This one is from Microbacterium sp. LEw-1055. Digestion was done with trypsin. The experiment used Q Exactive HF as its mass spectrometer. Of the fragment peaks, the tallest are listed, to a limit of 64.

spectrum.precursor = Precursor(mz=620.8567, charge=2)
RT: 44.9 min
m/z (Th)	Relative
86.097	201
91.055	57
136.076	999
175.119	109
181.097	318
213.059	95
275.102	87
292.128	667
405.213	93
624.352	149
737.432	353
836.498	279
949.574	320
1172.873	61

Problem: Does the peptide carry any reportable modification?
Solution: None to report.

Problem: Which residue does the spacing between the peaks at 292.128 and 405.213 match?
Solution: It works out to 113.085, which fits leucine or isoleucine (L/I) (residue mass 113.084).

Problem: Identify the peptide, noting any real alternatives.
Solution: YQLVIYASKR
P(correct): 99%

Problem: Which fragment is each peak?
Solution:
136.076: imm(Y)
292.128: b2
737.432: y6
949.574: y8
836.498: y7
86.097: imm(L/I)
624.352: y5
175.119: y1
405.213: b3
275.102: b2-NH3

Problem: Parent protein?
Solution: DNA-directed RNA polymerase subunit omega (rpoZ, A0A2K2XNL5, Microbacterium testaceum), residues 24 to 33.

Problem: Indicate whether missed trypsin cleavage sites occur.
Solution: 1 (after K9).

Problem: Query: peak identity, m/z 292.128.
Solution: Ion b2 is the peak at m/z 292.128: the first 2 residues (YQ), charge 1+.

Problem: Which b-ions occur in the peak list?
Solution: b2 and b3.